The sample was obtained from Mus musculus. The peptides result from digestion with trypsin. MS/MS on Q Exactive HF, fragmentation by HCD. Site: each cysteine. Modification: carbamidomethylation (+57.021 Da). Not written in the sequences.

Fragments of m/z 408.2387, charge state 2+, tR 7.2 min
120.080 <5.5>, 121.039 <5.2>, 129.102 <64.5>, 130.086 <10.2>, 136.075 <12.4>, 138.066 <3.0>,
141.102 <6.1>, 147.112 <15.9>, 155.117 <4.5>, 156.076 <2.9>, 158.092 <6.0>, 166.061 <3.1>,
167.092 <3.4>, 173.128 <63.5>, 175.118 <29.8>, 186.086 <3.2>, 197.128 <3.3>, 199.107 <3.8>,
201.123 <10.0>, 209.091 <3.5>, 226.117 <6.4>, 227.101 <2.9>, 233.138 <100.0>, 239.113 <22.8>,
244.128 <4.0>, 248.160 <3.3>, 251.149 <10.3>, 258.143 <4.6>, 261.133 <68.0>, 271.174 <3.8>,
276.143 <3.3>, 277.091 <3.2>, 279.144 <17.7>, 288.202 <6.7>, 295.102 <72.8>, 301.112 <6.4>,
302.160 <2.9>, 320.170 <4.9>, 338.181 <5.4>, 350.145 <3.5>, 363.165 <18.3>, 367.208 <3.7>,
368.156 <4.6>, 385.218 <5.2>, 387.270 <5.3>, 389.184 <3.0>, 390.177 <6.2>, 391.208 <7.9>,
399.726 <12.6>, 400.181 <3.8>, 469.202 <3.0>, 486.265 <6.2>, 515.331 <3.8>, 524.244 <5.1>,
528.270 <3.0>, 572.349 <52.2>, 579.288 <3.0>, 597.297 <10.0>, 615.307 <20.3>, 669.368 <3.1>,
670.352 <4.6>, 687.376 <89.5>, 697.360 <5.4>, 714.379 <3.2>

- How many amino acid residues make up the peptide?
  Peptide length = 7 residues.

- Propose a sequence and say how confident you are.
  KDGQVLR
P(correct): 99%
Other possibilities: none close

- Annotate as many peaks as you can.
  158.092 y1-NH3, 175.118 y1, 226.117 b2-H2O, 227.101 b2-NH3, 244.128 b2, 271.174 y2-NH3, 288.202 y2, 301.112 internal DGQ, 387.270 y3, 399.726 parent-NH3++, 400.181 internal DGQV, 515.331 y4, 528.270 b5, 572.349 y5, 669.368 y6-H2O, 670.352 y6-NH3, 687.376 y6